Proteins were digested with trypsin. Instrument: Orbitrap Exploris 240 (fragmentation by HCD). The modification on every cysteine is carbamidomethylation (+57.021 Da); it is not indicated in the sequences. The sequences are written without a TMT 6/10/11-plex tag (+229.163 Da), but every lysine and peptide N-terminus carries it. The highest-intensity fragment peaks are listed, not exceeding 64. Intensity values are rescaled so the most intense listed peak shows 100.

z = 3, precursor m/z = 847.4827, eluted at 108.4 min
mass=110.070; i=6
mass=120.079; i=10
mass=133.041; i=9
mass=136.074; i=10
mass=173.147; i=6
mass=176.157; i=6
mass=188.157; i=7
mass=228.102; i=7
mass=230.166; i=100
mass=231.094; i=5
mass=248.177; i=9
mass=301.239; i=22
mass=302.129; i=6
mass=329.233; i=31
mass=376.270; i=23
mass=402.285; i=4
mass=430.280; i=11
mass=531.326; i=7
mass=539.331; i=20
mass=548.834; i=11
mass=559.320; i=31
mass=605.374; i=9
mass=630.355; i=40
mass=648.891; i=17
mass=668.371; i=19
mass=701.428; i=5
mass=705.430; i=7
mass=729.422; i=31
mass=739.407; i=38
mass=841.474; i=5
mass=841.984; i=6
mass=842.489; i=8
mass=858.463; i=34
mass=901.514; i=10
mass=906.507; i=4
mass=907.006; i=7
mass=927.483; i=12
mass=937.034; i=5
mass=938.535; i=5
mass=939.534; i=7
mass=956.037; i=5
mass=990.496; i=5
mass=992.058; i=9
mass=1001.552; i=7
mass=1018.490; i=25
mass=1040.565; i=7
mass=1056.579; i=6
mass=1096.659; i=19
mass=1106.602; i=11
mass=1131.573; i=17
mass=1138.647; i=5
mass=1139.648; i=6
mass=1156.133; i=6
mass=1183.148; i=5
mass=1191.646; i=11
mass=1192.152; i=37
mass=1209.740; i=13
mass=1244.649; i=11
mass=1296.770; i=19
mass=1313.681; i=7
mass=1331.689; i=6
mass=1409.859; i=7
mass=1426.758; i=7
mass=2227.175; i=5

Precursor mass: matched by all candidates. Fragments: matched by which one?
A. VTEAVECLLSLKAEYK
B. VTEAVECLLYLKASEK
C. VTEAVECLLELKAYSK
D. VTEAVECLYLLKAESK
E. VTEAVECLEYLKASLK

Pick A, VTEAVECLLSLKAEYK.

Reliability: very high, 99%
Explained peaks: 230.166 is tag ion | 630.355 is b(4) | 739.407 is y(4) | 858.463 is b(6) | 729.422 is b(5) | 559.320 is b(3) | 329.233 is b(1) | 1018.490 is b(7) | 376.270 is y(1) | 301.239 is a(1) | 539.331 is y(2) | 1296.770 is y(7) | 668.371 is y(3) | 1096.659 is y(5) | 1131.573 is b(8) | 648.891 is y(7)²⁺ | 1209.740 is y(6) | 430.280 is b(2) | 548.834 is y(5)²⁺ | 1244.649 is b(9) | 1106.602 is y(15)²⁺ | 901.514 is b(12)²⁺ | 136.074 is immonium Y | 133.041 is immonium C(cam) | 605.374 is y(6)²⁺ | 842.489 is y(10)²⁺ M+1 | 1409.859 is y(8) | 705.430 is y(8)²⁺ | 1426.758 is b(11)-H2O | 531.326 is a(3) | 1313.681 is b(10)-H2O | 907.006 is y(11)²⁺ M+1 | 1001.552 is b(14)²⁺ | 302.129 is internal-TEA | 1331.689 is b(10) | 841.984 is y(10)²⁺ | 956.037 is y(12)²⁺ | 701.428 is a(5) | 231.094 is internal-TE | 990.496 is a(7) | 937.034 is b(13)²⁺ | 841.474 is precursor-H2O³⁺ | 906.507 is y(11)²⁺ | 402.285 is a(2)